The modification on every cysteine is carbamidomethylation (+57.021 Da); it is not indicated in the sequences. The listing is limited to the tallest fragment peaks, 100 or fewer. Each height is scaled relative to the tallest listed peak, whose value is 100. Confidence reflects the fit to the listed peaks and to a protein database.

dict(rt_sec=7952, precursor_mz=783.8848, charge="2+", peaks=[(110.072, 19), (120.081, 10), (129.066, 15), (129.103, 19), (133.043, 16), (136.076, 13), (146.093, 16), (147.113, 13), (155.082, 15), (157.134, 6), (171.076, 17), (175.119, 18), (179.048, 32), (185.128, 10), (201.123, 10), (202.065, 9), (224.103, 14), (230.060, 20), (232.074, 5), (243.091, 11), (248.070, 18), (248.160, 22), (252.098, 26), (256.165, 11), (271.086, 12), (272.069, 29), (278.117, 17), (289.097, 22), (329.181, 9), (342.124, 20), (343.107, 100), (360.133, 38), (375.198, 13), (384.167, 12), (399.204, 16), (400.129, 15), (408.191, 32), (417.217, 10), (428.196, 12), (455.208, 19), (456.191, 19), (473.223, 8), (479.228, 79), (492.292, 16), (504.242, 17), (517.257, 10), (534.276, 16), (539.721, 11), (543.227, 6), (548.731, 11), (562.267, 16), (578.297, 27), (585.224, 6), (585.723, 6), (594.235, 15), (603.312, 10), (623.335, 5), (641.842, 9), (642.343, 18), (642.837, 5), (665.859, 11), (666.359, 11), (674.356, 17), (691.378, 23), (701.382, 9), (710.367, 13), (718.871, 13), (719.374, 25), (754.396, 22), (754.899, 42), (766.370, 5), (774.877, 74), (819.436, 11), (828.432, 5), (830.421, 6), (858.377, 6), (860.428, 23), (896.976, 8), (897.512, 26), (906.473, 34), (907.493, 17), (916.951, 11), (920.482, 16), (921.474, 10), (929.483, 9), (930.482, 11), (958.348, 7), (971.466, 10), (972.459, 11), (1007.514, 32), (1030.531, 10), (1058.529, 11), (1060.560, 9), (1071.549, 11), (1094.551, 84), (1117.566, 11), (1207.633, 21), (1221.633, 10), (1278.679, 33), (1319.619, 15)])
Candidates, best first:
#1 QCALSTSQLVACTK - secure
Modified residues: only the fixed ones
Mass error: +0.6 ppm
Bond coverage: 12 of 13
Protein's organism: Homo sapiens
Residues the ladder does not order: Q1-C2
Identified fragments:
343.107	b3-NH3+
1094.551	y10+
479.228	y4+
774.877	precursor-H2O++
360.133	b3+
906.473	y8+
1278.679	y12+
408.191	y3+
1007.514	y9+
272.069	b2-NH3+
578.297	y5+
691.378	y6+
289.097	b2+
248.160	y2+
1207.633	y11+
342.124	b3-H2O+
456.191	b4-NH3+
455.208	b4-H2O+
129.103	y1-H2O+
674.356	y6-NH3+
133.043	Imm-C(cam)
1319.619	b12+
147.113	y1+
271.086	b2-H2O+
819.436	y7+
201.123	int. LS
971.466	b9-H2O+
185.128	int. AL
329.181	int. SQL
473.223	b4+
543.227	b5-NH3+
858.377	b8-H2O+
157.134	int. AL-CO
232.074	int. CA

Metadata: The material is from Homo sapiens. Conditions of this sample: material: peripheral blood mononuclear cell nuclear extract; treatment: none (nuclear proteome); extract: nuclear extract, FASP digest; method: label-free, SAX fractionation; fraction: SAX pH 11. MS2 fragmentation method: HCD.